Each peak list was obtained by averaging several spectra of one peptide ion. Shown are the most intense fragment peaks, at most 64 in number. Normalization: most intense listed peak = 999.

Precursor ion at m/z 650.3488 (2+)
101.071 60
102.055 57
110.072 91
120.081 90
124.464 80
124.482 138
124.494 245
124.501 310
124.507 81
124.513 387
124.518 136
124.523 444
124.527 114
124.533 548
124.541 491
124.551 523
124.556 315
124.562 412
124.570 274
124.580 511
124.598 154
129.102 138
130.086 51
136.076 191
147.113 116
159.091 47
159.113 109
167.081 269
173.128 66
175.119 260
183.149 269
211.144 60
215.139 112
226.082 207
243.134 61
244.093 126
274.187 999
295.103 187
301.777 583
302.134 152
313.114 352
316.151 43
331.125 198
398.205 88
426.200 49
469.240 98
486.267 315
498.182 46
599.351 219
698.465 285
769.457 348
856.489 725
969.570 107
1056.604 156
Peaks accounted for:
mz,ion
175.119,y1
274.187,y2
486.267,y4
599.351,y5
769.457,y7
856.489,y8
969.570,y9
1056.604,y10
244.093,b2
331.125,b3
469.240,y4-NH3
226.082,b2-H2O
313.114,b3-H2O
426.200,b4-H2O
102.055,a1
Peptide matches:
* ENSLSGLLPDVR: firm, 99%
Modified residues: none
Chemical formula: C55H94N16O20
Theoretical neutral mass: 1298.6830 Da
Explained intensity: 34%
Cleavages seen: 8 of 11
Order not shown by the fragments: E1-N2, G6-L7, P9-D10

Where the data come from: The sample derives from Escherichia coli. How were the ions fragmented? By HCD.